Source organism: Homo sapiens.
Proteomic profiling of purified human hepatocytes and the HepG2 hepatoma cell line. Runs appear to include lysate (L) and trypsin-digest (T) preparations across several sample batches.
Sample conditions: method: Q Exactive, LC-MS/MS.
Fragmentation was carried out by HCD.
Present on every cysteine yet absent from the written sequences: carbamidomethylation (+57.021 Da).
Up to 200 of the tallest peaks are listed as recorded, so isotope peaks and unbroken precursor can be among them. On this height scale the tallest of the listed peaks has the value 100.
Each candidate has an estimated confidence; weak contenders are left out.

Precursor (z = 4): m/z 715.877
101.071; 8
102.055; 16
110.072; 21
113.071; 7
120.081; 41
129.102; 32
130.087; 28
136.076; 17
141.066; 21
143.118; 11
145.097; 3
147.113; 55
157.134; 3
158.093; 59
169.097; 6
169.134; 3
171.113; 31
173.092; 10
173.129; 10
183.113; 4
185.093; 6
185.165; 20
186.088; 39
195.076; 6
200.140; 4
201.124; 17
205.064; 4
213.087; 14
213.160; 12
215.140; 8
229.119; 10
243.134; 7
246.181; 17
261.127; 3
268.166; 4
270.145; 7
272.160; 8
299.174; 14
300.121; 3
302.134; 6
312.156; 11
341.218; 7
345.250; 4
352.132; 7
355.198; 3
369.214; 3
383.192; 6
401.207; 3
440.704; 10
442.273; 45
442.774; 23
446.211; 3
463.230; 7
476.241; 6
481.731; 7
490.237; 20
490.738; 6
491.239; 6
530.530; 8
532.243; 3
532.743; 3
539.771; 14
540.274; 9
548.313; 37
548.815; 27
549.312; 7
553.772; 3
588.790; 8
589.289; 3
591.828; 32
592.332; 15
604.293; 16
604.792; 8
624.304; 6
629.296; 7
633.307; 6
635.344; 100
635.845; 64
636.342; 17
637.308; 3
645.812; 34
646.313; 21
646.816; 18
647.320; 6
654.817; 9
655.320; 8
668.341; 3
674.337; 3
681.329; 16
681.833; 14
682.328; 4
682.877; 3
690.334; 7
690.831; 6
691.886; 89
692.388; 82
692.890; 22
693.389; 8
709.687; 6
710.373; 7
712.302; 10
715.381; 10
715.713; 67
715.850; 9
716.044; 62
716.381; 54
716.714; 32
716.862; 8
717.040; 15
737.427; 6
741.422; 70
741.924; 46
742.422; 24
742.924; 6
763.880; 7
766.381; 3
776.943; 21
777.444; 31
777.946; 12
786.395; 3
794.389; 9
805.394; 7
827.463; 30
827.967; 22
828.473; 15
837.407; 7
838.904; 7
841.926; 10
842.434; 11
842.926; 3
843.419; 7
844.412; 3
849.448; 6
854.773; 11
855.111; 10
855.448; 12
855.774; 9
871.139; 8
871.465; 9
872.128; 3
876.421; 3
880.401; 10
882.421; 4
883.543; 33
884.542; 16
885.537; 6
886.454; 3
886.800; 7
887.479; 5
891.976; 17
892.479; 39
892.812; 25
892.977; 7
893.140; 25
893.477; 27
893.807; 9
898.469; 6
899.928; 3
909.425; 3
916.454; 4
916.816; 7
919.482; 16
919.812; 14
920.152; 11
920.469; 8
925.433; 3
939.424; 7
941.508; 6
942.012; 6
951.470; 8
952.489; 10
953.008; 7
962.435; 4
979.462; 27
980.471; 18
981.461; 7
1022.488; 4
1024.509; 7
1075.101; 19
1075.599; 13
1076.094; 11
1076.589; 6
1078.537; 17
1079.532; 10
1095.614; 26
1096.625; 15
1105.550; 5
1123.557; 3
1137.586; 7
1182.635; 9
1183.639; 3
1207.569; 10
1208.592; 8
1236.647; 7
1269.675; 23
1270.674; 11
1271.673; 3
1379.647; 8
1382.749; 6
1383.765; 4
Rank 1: NALM[+15.9949]EHPAVVETAVISSPDPVRGEVVK [99%]
Calculated monoisotopic mass: 2859.4800 Da
Intensity explained: 72%
From protein: Acyl-coenzyme A synthetase ACSM2A, mitochondrial (ACSM2A, Q08AH3)
Neutral mass: 2859.479 Da
Order not shown by the fragments: N1-A2, E5-H6, P7-A8, P18-D19, P20-E24
Labelled peaks: immonium E at 102.055, immonium H at 110.072, y1-H2O at 129.102, y1-NH3 at 130.087, internal-AV-CO at 143.118, internal-TA-CO at 145.097, y1 at 147.113, a2 at 158.093, internal-PA at 169.097, internal-AV at 171.113, internal-TA at 173.092, y3^2+ at 173.129, internal-IS-H2O at 183.113, internal-SP at 185.093, internal-VI-CO at 185.165, b2 at 186.088, internal-IS at 201.124, internal-PD at 213.087, internal-VI at 213.160, internal-VE at 229.119, y2 at 246.181, internal-LM[+15.9949] at 261.127, internal-PAV at 268.166, internal-TAV at 272.160, b3 at 299.174, internal-SPD at 300.121, internal-ETA at 302.134, internal-DPV at 312.156, y3 at 345.250, b8^2+ at 440.704, y8^2+ at 442.273, y8^2+ 13C at 442.774, b4 at 446.211, b9-NH3^2+ at 481.731, b9^2+ at 490.237, b9^2+ 13C at 490.738, b9^2+ 13C2 at 491.239, b10^2+ at 539.771, b10^2+ 13C at 540.274, y10^2+ at 548.313, y10^2+ 13C at 548.815, y10^2+ 13C2 at 549.312, y11^2+ at 591.828, y11^2+ 13C at 592.332, b11^2+ at 604.293, b11^2+ 13C at 604.792, y12^2+ at 635.344, y12^2+ 13C at 635.845, y12^2+ 13C2 at 636.342, b12-H2O^2+ at 645.812, b12-H2O^2+ 13C at 646.313, b12-H2O^2+ 13C2 at 646.816, b12-H2O^2+ 13C3 at 647.320, b12^2+ at 654.817, b12^2+ 13C at 655.320, b13-H2O^2+ at 681.329, b13-H2O^2+ 13C at 681.833, y13-H2O^2+ at 682.877, b13^2+ at 690.334, b13^2+ 13C at 690.831, y13^2+ at 691.886, y13^2+ 13C at 692.388, y13^2+ 13C2 at 692.890, y13^2+ 13C3 at 693.389, b6 at 712.302, y14^2+ at 741.422, y14^2+ 13C at 741.924, y14^2+ 13C2 at 742.422, y14^2+ 13C3 at 742.924, y15^2+ at 776.943, y15^2+ 13C at 777.444, y15^2+ 13C2 at 777.946, y16^2+ at 827.463, y16^2+ 13C at 827.967, y16^2+ 13C2 at 828.473, y24^3+ at 854.773, y24^3+ 13C at 855.111, y24^3+ 13C2 at 855.448, b8 at 880.401, y8 at 883.543, y8 13C at 884.542, y8 13C2 at 885.537, y17^2+ at 891.976, y25^3+ at 892.479, y25^3+ 13C at 892.812, y25^3+ 13C2 at 893.140, y25^3+ 13C3 at 893.477, y18^2+ at 941.508, y18^2+ 13C at 942.012, a9 at 951.470, b9-NH3 at 962.435, b9 at 979.462, b9 13C at 980.471, y21^2+ at 1075.101, y21^2+ 13C at 1075.599, y21^2+ 13C2 at 1076.094, y21^2+ 13C3 at 1076.589, b10 at 1078.537, b10 13C at 1079.532, y10 at 1095.614, y10 13C at 1096.625, y11 at 1182.635, y11 13C at 1183.639, b11 at 1207.569, y12 at 1269.675, y12 13C at 1270.674, y12 13C2 at 1271.673, b13 at 1379.647, y13 at 1382.749